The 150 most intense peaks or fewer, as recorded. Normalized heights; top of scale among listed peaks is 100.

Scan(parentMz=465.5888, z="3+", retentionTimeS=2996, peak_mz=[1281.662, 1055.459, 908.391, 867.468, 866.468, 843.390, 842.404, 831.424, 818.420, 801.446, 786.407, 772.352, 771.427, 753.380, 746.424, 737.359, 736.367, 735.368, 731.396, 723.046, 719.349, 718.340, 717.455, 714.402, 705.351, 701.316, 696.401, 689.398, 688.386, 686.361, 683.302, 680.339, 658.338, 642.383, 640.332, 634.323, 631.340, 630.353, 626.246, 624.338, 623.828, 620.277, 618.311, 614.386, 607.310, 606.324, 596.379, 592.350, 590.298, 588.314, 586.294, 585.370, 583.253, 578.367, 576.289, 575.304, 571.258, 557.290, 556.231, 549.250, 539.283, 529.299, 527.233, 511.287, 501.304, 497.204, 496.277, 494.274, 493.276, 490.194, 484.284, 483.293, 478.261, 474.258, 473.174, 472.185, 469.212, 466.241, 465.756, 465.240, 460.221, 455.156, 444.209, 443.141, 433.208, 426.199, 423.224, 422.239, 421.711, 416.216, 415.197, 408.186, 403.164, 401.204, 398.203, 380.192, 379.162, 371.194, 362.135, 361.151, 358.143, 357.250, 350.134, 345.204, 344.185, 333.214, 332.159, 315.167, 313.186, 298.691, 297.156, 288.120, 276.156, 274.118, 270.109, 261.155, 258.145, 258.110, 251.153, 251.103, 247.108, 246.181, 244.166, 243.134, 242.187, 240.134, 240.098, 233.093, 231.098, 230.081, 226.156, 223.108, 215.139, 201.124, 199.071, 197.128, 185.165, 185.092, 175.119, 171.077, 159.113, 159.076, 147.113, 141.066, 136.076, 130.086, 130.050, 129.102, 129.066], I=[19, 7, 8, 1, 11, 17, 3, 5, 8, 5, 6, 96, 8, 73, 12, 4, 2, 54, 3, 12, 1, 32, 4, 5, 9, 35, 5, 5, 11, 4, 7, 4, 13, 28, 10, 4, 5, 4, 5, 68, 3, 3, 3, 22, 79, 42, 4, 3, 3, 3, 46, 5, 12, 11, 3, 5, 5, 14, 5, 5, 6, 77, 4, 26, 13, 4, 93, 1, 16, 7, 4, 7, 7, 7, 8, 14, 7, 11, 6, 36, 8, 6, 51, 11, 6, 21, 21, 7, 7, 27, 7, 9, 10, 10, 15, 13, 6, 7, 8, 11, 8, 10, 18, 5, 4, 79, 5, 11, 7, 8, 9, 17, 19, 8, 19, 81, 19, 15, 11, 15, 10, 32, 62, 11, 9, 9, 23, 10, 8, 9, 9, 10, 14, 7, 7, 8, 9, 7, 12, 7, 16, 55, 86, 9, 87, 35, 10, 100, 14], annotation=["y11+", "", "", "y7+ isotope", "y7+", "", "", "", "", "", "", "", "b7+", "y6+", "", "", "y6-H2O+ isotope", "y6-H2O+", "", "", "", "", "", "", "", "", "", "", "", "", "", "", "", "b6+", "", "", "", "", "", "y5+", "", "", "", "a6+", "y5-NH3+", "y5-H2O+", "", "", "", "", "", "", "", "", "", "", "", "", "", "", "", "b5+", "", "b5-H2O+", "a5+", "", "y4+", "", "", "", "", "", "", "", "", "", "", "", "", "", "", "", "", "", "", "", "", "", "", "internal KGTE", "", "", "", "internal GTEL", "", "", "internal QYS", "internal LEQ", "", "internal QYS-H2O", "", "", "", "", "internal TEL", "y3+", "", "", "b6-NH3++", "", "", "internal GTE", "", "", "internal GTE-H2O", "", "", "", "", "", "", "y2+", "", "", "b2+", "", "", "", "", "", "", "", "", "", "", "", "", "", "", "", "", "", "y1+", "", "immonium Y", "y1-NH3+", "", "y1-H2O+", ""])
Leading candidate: IKGTELEQYSVK
Estimated probability: 0.99
Alternatives: -
Chemical formula: C62H103N15O21; Calculated mass: 1393.7453 Da; Intensity explained: 45%; Backbone bonds with an ion: 9 of 11; Source protein: C2HC/C3H-type domain-containing protein (g.35379, A0A1B6F175); Position in protein: 264-275
Probable second peptide in the scan: SAADYFEK, charge 2, m/z 465.71; its peaks: b2+ (159.076) | y2+ (276.156) | y3+ (423.224) | y5+ (701.316) | y6+ (772.352) | y7+ (843.390)

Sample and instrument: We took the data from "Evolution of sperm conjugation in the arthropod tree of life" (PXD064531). Recorded for this sample: organism: Cuerna striata; material: spermatostyles (pooled from several males); extract: SDS-PAGE gel slice, in-gel tryptic digest; fraction: gel slice 2. Cleavage enzyme: trypsin. For these measurements the instrument was Orbitrap Fusion Lumos.